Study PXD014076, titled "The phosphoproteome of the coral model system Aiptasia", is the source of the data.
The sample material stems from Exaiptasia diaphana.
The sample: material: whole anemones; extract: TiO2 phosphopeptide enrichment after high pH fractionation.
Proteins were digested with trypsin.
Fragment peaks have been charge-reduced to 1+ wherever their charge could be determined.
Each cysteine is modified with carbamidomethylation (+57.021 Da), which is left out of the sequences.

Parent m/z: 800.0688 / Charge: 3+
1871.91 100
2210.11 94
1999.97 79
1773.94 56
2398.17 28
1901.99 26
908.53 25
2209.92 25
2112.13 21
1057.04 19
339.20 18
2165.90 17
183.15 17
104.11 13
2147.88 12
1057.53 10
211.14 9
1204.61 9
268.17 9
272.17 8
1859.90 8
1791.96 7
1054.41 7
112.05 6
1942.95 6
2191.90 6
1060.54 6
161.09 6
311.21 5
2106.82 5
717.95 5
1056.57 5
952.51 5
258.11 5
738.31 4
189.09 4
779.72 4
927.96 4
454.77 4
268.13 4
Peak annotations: y2 (272.17), y8 (908.53), y8²⁺ (454.77), y17 (1871.91), y18 (1942.95), y19 (1999.97), y20²⁺ (1057.04), y21 (2210.11), b2 (189.09), y17-H3PO4 (1773.94), y17-NH3²⁺ (927.96), y19-H3PO4 (1901.99), y21-H3PO4 (2112.13), y21-H3PO4²⁺ (1056.57), b3-H2O (268.13), a2 (161.09), int(PL-CO) (183.15), int(PL) (211.14), int(PLG) (268.17), int(PLGA) (339.20)
What it could be:
1. TSPLGAPGSTFGHS(+79.97)LPNLQAIPR (0.65)
2. TSPLGAPGS(+79.97)TFGHSLPNLQAIPR (0.15)
3. TSPLGAPGST(+79.97)FGHSLPNLQAIPR (0.10)
Positional isomers that this scan does not fully resolve.
Protein: Histone deacetylase (A0A913YBR8); Protein positions: 320-342; Species: Exaiptasia diaphana